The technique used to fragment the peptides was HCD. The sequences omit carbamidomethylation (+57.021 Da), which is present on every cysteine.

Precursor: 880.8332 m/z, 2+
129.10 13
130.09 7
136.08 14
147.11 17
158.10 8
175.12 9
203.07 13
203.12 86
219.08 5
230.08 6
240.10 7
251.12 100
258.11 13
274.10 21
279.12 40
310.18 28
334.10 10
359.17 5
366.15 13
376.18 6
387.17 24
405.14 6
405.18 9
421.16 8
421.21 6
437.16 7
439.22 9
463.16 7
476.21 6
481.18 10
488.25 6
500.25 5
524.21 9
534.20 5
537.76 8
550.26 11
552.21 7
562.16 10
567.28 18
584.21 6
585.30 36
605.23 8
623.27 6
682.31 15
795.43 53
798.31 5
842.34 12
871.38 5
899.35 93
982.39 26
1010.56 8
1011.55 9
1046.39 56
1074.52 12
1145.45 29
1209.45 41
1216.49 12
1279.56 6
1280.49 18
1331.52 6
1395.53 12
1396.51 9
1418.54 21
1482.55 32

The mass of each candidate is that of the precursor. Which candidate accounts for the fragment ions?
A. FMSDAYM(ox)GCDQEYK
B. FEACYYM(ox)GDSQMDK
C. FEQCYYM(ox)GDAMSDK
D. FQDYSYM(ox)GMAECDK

FMSDAYM(ox)GCDQEYK, choice A.

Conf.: 99%
Ions assigned:
ion	m/z
y1	147.11
y2	310.18
y3	439.22
y4	567.28
y5	682.31
y6	842.34
y7	899.35
y8	1046.39
y9	1209.45
y9 2+	605.23
y10	1280.49
y11	1395.53
y12	1482.55
b2	279.12
b3	366.15
b4	481.18
b5	552.21
y1-H2O	129.10
y1-NH3	130.09
y3-H2O	421.21
y4-NH3	550.26
y8-CH4SO	982.39
y9-CH4SO	1145.45
y10-CH4SO	1216.49
y11-CH4SO	1331.52
y12-CH4SO	1418.54
b4-H2O	463.16
b5-H2O	534.20
b7-CH4SO	798.31
a2	251.12
a5	524.21
int(MS)	219.08
int(QE-H2O)	240.10
int(QE)	258.11
int(SDA)	274.10
int(MSD)	334.10
int(SDAY)	437.16
Imm-Y	136.08
Likely also present: SDEDDWSKPLPPSER (2+), giving y1 175.12, b2 203.07, y4 488.25, b5 562.16, y5 585.30, y7 795.43, y9 1010.56